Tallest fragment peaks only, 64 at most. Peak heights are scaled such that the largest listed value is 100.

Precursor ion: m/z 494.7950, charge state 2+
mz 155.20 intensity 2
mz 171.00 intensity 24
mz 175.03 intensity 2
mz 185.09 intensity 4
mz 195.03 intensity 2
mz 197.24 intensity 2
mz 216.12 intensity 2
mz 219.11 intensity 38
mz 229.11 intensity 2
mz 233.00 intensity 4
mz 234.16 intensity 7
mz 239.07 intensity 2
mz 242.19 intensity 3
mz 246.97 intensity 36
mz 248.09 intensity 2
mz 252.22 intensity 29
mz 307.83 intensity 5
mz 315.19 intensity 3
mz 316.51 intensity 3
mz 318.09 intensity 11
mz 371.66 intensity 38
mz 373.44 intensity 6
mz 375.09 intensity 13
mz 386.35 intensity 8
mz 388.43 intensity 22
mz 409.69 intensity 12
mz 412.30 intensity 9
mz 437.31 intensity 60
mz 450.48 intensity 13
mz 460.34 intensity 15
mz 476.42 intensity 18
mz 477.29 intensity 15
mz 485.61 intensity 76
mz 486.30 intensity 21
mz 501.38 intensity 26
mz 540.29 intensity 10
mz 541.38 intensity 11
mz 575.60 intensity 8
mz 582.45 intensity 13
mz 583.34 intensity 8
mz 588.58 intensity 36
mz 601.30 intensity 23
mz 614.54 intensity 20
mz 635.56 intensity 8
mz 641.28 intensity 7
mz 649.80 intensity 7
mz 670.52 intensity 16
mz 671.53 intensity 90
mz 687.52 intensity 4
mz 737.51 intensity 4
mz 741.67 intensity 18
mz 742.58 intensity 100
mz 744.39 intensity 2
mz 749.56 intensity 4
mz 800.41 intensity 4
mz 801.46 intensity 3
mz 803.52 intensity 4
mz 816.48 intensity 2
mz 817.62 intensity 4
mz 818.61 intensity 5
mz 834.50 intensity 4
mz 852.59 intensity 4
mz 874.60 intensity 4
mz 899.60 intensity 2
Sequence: DMAGLLK(+8.01)PK(+8.01)
Chance of being right: 0.99
PTMs: a heavy SILAC label on K7 and a heavy SILAC label on K9
Theoretical neutral mass: 987.5758 Da
Error: -0.3 ppm
Share of listed intensity explained: 64%
Bond coverage: 8 of 8
Protein match: Pyruvate carboxylase (pycA, A0A0H3JRU9)
Position in protein: 713-721
Order not shown by the fragments: none
Peaks accounted for: 155.20 -> y1, 219.11 -> a2, 229.11 -> b2-H2O, 234.16 -> y2-H2O, 246.97 -> b2, 252.22 -> y2, 307.83 -> y5²⁺, 318.09 -> b3, 371.66 -> y7²⁺, 375.09 -> b4, 388.43 -> y3, 437.31 -> y8²⁺, 485.61 -> precursor-H2O²⁺, 501.38 -> y4, 601.30 -> b6, 614.54 -> y5, 671.53 -> y6, 737.51 -> b7, 742.58 -> y7, 816.48 -> b8-H2O, 834.50 -> b8

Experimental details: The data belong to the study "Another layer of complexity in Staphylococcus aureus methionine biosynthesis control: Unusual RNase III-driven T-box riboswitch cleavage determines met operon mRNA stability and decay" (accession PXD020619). organism=Staphylococcus aureus subsp. aureus str. Newman. The sample: strain: Newman; material: cells; medium: chemically defined medium without methionine; treatment: methionine addition after methionine deprivation; dose: 10 mM methionine. Digestion protease: trypsin. Fragments were measured at unit resolution, so match them within 0.5 m/z.